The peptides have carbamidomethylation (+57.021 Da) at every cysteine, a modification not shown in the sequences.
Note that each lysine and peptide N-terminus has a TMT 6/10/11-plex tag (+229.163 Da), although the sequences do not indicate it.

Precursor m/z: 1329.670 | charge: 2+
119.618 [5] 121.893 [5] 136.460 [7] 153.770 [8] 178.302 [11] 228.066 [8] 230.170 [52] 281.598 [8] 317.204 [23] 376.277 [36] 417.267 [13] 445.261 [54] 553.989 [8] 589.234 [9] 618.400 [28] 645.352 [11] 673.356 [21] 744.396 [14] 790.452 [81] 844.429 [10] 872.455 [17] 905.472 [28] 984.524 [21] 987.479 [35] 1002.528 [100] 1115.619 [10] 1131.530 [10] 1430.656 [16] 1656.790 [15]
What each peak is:
376.277 y1
618.400 y3
790.452 y5
905.472 y6
1002.528 y7
1115.619 y8
317.204 b1
445.261 b2
673.356 b4
744.396 b5
872.455 b6
987.479 b7
1131.530 b9
1430.656 b12
1656.790 b14
984.524 y7-H2O
417.267 a2
230.170 cleaved tag
Peptide matches:
  SQPMAQDSGPSDLLPN[Deamidated]GDLEK (confidence 99%)
Elemental formula: C107[13C]8H186N26[15N]2O41S
Calculated monoisotopic mass: 2657.3260 Da
Explained intensity: 87%
Backbone bonds with an ion: 14 of 20
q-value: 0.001
From protein: DNA (cytosine-5)-methyltransferase 3A (Dnmt3a, O88508)
Protein positions: 72-92
Species: Mus musculus
Observed mass: 2657.325 Da
Residues the ladder does not order: P3-M4, S8-G9, P10-D12, G17-D18, L19-E20

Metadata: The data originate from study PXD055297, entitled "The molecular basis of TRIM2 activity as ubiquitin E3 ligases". Species in the dataset: Homo sapiens and Mus musculus. Sample conditions: method: TMT isobaric labelling, high pH reversed-phase fractionation, nanoLC-MS/MS DDA; fraction: fraction 7. Cleavage enzyme: trypsin. Precursors were fragmented using HCD.